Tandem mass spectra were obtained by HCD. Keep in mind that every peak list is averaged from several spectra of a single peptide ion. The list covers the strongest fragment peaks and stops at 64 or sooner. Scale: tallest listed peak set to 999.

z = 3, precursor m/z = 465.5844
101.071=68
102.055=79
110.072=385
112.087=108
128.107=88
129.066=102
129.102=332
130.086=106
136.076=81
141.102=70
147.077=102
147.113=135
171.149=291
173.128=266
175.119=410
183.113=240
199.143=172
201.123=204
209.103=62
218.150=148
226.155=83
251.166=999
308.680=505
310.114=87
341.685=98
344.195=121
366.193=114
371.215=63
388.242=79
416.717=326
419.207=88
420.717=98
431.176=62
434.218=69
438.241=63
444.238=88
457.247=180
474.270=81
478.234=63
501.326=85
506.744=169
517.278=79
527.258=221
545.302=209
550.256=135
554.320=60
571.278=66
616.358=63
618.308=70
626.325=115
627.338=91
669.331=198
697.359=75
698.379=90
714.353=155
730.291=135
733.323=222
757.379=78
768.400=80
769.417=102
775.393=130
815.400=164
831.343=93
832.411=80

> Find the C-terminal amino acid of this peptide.
It is lysine (K).

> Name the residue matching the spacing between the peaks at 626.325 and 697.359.
They sit 71.034 apart, and that matches alanine (A) (residue mass 71.037).

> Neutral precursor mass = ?
That works out to 1393.731 Da: (m/z − 1.00728) × 3.

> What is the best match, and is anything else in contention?
AGSPKSVAAVGHDAK (firm)

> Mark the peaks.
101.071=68 [a2]
102.055=79 [?]
110.072=385 [imm H]
112.087=108 [?]
128.107=88 [?]
129.066=102 [b2]
129.102=332 [y1-H2O]
130.086=106 [y1-NH3]
136.076=81 [?]
141.102=70 [?]
147.077=102 [?]
147.113=135 [y1]
171.149=291 [?]
173.128=266 [?]
175.119=410 [?]
183.113=240 [?]
199.143=172 [?]
201.123=204 [y2-NH3]
209.103=62 [?]
218.150=148 [y2]
226.155=83 [?]
251.166=999 [?]
308.680=505 [?]
310.114=87 [?]
341.685=98 [?]
344.195=121 [?]
366.193=114 [?]
371.215=63 [?]
388.242=79 [?]
416.717=326 [?]
419.207=88 [?]
420.717=98 [?]
431.176=62 [?]
434.218=69 [?]
438.241=63 [?]
444.238=88 [?]
457.247=180 [?]
474.270=81 [?]
478.234=63 [?]
501.326=85 [?]
506.744=169 [?]
517.278=79 [?]
527.258=221 [y5]
545.302=209 [?]
550.256=135 [?]
554.320=60 [?]
571.278=66 [?]
616.358=63 [?]
618.308=70 [?]
626.325=115 [y6]
627.338=91 [b7]
669.331=198 [?]
697.359=75 [y7]
698.379=90 [b8]
714.353=155 [?]
730.291=135 [?]
733.323=222 [?]
757.379=78 [?]
768.400=80 [y8]
769.417=102 [b9]
775.393=130 [?]
815.400=164 [?]
831.343=93 [?]
832.411=80 [?]

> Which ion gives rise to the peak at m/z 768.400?
m/z 768.400 is due to y8, that is, the last 8 residues (AAVGHDAK), charge 1+.